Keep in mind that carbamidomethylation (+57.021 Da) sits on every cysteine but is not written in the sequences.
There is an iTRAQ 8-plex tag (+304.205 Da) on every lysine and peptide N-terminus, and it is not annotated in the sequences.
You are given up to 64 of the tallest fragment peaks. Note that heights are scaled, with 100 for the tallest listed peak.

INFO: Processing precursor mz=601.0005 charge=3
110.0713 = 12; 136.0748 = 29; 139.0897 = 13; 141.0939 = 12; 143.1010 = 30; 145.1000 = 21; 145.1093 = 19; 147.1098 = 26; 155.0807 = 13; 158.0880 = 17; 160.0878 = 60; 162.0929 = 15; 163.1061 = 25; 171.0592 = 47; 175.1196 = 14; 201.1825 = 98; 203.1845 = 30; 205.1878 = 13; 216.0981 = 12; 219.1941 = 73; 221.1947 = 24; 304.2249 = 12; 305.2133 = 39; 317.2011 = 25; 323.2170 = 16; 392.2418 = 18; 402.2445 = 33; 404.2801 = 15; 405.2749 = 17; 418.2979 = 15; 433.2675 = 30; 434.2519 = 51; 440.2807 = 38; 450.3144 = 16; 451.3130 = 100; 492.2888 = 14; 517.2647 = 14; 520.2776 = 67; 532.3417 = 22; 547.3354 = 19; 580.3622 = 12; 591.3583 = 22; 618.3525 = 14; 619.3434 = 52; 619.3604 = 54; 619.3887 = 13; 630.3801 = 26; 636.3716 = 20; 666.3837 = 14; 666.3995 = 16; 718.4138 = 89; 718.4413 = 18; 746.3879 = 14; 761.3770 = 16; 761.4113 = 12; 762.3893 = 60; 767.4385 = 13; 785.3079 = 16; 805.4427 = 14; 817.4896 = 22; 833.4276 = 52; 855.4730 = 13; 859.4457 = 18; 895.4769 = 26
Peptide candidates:
#1 GAVDDAIAFGEK (confidence 99%)
Modifications: only the fixed ones | Formula: C66[13C]14H129N19[15N]2O25 | Monoisotopic mass: 1799.9879 Da | Mass error: -4.6 ppm | Matched intensity: 23% | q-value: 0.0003
Explained peaks: 305.2133 -> whole tag | 405.2749 -> a2 | 433.2675 -> b2 | 451.3130 -> y1 | 532.3417 -> b3 | 580.3622 -> y2 | 619.3604 -> y3-H2O | 762.3893 -> b5 | 767.4385 -> y4-NH3 | 833.4276 -> b6 | 855.4730 -> y5

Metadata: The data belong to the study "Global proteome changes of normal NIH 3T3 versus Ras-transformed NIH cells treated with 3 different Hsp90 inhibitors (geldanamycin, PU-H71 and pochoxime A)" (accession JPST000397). Sample origin: Mus musculus. Enzyme used for proteolysis: trypsin. Tandem mass spectra were obtained on TripleTOF 5600.